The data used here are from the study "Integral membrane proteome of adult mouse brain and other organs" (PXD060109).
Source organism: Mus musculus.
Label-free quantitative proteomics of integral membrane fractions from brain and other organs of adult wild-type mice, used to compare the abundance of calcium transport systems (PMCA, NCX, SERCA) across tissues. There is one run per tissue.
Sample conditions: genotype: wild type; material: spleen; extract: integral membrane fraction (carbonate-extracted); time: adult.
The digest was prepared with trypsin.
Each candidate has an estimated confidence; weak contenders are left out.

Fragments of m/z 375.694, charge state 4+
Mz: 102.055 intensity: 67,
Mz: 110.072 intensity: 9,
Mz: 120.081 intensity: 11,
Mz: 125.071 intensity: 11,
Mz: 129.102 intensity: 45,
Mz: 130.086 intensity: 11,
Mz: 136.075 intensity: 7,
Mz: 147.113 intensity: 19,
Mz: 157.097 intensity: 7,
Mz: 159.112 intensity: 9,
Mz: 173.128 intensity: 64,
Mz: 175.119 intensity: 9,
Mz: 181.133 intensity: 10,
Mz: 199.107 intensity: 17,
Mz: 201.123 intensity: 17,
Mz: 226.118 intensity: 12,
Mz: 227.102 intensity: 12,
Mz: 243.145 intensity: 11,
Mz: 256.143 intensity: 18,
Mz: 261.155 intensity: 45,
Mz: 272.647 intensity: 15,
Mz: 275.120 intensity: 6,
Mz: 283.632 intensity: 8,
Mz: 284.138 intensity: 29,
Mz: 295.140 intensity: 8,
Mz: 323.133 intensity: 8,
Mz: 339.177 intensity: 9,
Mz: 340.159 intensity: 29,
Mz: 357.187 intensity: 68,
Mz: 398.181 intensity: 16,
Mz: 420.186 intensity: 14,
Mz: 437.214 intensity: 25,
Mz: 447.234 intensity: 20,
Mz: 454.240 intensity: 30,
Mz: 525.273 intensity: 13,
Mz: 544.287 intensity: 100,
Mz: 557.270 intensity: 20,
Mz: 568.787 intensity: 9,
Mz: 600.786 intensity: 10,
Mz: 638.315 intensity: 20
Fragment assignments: 147.113 y1 +K; 557.270 y10(2+); 600.786 y11(2+) +S; 129.102 y1-H2O; 130.086 y1-NH3; 525.273 y10-CH4SO(2+); 568.787 y11-CH4SO(2+); 638.315 b7-H2O; 159.112 a2; 102.055 imm(E); 110.072 imm(H)
Plausible peptides: {"VSISPGDHVM[Oxidation]EGKK": 0.60}
Precursor neutral mass: 1498.747 Da
Likely also present: KNNPEPWNK (3+), giving 243.145 b2; 261.155 y2; 357.187 b3; 447.234 y3; 454.240 b4; 544.287 y4